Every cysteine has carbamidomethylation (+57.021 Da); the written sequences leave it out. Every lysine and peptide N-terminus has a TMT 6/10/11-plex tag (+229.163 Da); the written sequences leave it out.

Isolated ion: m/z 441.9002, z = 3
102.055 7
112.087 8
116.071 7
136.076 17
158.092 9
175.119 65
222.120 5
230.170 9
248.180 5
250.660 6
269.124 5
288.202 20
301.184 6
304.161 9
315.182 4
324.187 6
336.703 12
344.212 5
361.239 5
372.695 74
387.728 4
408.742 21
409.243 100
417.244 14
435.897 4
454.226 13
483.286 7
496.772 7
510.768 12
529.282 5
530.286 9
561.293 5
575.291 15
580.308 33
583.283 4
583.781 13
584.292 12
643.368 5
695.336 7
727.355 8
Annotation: b4²⁺ at 372.70, y1 at 175.12, y4 at 580.31, imm(Y) at 136.08, b7²⁺ at 575.29, y3 at 417.24, b5²⁺ at 454.23, b6²⁺ at 510.77, y2 at 304.16, y1-NH3 at 158.09, cleaved tag at 230.17, imm(R-NH3) at 112.09, b4-NH3 at 727.36, b2-NH3 at 483.29, y5 at 695.34, imm(E) at 102.06, b2²⁺ at 250.66, b1 at 344.21, precursor-H2O³⁺ at 435.90, b3²⁺ at 315.18
Suggested sequence: NREDYLER (confidence 0.99)
Mods: only the fixed ones; Molecular formula: C53[13C]4H91N16[15N]O19; Calculated mass: 1322.6782 Da; Precursor mass error: +0.5 ppm; Matched intensity: 56%; Backbone bonds with an ion: 7 of 7; Protein: Malto-oligosyltrehalose synthase (treY, A0ABX6NFD4); Protein positions: 672-679; Taxon: Oceanidesulfovibrio marinus; Order not fixed by the main ion series: none

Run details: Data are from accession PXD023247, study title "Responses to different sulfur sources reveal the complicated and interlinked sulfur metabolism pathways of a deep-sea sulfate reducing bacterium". The sample under study is from Oceanidesulfovibrio marinus. Recorded for this sample: run type: fraction series; strain: CS1; material: cells. Peptides were produced with trypsin as the protease. Instrument: Q Exactive Plus; fragmentation: HCD.